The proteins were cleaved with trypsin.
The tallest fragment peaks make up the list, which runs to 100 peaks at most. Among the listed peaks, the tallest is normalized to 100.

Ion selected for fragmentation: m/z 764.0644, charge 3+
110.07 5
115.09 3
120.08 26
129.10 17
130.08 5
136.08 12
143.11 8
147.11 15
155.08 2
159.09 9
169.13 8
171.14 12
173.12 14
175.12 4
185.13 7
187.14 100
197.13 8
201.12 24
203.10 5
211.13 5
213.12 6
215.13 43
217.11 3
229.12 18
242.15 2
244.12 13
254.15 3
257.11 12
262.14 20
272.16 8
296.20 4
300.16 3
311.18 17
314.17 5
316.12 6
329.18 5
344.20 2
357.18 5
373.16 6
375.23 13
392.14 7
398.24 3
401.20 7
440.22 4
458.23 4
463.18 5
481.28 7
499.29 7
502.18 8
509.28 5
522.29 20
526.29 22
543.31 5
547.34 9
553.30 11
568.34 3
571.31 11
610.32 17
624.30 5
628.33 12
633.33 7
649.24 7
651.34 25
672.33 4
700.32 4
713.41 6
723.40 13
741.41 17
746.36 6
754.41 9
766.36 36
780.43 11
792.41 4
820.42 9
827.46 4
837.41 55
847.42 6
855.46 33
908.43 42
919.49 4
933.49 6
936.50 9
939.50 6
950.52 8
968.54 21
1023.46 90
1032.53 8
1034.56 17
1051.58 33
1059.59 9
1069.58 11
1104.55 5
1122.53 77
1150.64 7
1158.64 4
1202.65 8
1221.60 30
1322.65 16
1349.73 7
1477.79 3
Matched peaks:
y2 +DK 262.14
y3 +L 375.23
y4 +F 522.29
y5 +E 651.34
y6 +D 766.36
y8 +AA 908.43
y9 +D 1023.46
y10 +V 1122.53
y11 +V 1221.60
y12 +T 1322.65
b3 +TLG 272.16
b4 +E 401.20
b5 +G 458.23
b6 +L 571.31
b7 +G 628.33
b8 +I 741.41
b9 +N 855.46
b10 +L 968.54
b11 +T 1069.58
y5-H2O 633.33
y18-H2O++ 936.50
b2-H2O 197.13
b3-H2O 254.15
b5-H2O 440.22
b6-H2O 553.30
b7-H2O 610.32
b8-H2O 723.40
b10-H2O 950.52
b11-H2O 1051.58
b12-H2O 1150.64
a6 543.31
a9 827.46
internal LD 229.12
internal LGE 300.16
internal VVD 314.17
internal NLT 329.18
internal LGEG 357.18
internal DEF 392.14
internal LGIN 398.24
internal ADEF 463.18
F immonium 120.08
Candidate peptides:
#1 TLGEGLGINLTVVDAADEFLDK	99%
PTMs: none
Formula: C101H164N24O36
Theoretical neutral mass: 2289.1740 Da
Matched intensity: 52%
Precursor neutral mass: 2289.171 Da